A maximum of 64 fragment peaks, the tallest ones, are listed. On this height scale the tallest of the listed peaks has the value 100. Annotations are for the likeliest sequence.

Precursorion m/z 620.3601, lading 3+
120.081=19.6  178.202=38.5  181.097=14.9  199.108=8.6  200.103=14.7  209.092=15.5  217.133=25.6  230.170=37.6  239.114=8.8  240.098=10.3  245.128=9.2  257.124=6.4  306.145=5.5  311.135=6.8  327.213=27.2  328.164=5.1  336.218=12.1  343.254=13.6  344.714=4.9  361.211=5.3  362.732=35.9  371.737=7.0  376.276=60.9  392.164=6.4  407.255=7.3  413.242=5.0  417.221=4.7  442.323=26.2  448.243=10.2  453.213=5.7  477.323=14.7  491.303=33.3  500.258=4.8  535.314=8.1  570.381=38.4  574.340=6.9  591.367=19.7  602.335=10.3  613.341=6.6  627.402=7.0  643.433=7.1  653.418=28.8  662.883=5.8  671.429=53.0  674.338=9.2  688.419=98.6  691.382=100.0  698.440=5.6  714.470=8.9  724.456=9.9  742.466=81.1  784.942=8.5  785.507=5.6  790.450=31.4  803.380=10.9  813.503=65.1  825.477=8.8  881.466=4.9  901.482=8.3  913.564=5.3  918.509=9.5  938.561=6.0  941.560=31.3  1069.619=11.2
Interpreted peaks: internal AQ = 200.103 | tag ion = 230.170 | internal QQ = 257.124 | internal AQQ = 328.164 | b1+ = 343.254 | y1+ = 376.276 | b2+ = 442.323 | y2+ = 491.303 | b3+ = 570.381 | y3-H2O+ = 602.335 | a4+ = 643.433 | b4-H2O+ = 653.418 | b4+ = 671.429 | y4+ = 691.382 | a5+ = 714.470 | b5-H2O+ = 724.456 | b5+ = 742.466 | a6+ = 785.507 | y5+ = 790.450 | b6+ = 813.503 | y6-NH3+ = 901.482 | a7+ = 913.564 | y6+ = 918.509 | b7+ = 941.560 | b8+ = 1069.619
Possible sequences:
- [+229.1629]-LVQTAAQQVAEDK[+229.1629]: 99%
Mods: a TMT 6/10/11-plex tag on the N-terminus and a TMT 6/10/11-plex tag on K13
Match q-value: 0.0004
Order not shown by the fragments: A10-E11

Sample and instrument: The sample under study is from Mus musculus. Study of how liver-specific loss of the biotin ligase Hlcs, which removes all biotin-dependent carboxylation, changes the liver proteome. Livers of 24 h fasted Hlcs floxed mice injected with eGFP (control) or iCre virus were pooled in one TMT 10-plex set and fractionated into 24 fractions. Sample conditions: run type: fraction series; material: liver; genotype: Hlcs floxed; time: 24 h fasted; tmt mix: eGFP-injected control and iCre-injected Hlcs liver knockout; fraction: 3. Proteolysis was carried out with trypsin. Data were collected with HCD fragmentation on Orbitrap Fusion Lumos.